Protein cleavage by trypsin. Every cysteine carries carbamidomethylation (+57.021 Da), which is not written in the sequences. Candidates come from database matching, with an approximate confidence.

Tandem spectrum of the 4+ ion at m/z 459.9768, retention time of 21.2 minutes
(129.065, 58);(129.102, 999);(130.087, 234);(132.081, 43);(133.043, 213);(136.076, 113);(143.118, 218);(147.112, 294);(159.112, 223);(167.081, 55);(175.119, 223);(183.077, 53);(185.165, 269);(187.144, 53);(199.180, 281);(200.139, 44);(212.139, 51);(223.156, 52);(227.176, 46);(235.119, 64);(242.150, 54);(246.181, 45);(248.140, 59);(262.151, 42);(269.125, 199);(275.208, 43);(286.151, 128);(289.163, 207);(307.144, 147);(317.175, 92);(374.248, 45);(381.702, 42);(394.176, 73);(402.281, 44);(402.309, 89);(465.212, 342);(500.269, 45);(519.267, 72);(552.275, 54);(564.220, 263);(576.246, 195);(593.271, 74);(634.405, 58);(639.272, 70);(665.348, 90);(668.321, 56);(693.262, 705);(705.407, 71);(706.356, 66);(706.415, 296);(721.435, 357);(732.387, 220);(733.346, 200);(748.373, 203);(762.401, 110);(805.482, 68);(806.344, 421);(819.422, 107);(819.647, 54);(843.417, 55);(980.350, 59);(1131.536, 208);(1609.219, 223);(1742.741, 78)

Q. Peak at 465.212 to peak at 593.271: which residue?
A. gap=128.059; residue=glutamine (Q); residue mass=128.059

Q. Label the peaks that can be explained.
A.
y1-H2O 129.102
y1-NH3 130.087
imm C(cam) 133.043
y1 147.112
b2-NH3 269.125
b2 286.151
y2 307.144
y3 394.176
y4 465.212
y9++ 519.267
y5-NH3 576.246
y5 593.271
y6 706.356
y7 843.417
b9 1131.536

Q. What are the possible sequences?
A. ERPKECPPHLQASCK (confident, 99%)

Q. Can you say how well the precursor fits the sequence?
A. The computed m/z is 459.9765; the error is therefore +0.6 ppm.